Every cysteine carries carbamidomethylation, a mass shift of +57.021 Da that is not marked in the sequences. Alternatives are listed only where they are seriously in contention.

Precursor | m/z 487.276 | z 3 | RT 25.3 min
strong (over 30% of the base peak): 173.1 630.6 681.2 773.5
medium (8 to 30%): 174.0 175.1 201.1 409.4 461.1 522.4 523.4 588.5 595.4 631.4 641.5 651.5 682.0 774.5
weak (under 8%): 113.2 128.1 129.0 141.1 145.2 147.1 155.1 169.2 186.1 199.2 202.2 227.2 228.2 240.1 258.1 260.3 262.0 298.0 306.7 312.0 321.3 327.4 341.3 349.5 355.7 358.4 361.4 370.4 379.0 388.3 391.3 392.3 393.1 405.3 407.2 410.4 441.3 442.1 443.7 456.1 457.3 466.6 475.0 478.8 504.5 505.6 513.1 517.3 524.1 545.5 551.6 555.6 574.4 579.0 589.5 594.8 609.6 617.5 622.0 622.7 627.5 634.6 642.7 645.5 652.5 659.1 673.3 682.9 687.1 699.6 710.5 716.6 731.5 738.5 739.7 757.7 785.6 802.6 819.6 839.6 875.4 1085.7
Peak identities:
y1 +R: 175.1
y3 +PH: 409.4
y4 +L: 522.4
y5 +E: 651.5
y7 +PA: 819.6
y11++: 630.6
y12++ +T: 681.2
b2 +VT: 201.1
b6: 641.5
b7 +P: 738.5
b9-H2O++: 461.1
a2: 173.1
b6 13C: 642.7
Rank 1: VTAVRNPAELPHR (prob. 99%)
PTMs: none
Theoretical neutral mass: 1458.8055 Da
Explained intensity: 43%
Bonds covered: 8 of 12
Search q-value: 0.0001

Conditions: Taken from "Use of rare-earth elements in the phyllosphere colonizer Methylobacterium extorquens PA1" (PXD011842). Sample organism: Methylorubrum extorquens PA1. Recorded for this sample: strain: PA1; material: bacterial cells. Digested with trypsin. Instrument: Orbitrap Fusion; fragmentation: HCD. MS2 resolution: low (0.5 m/z tolerance).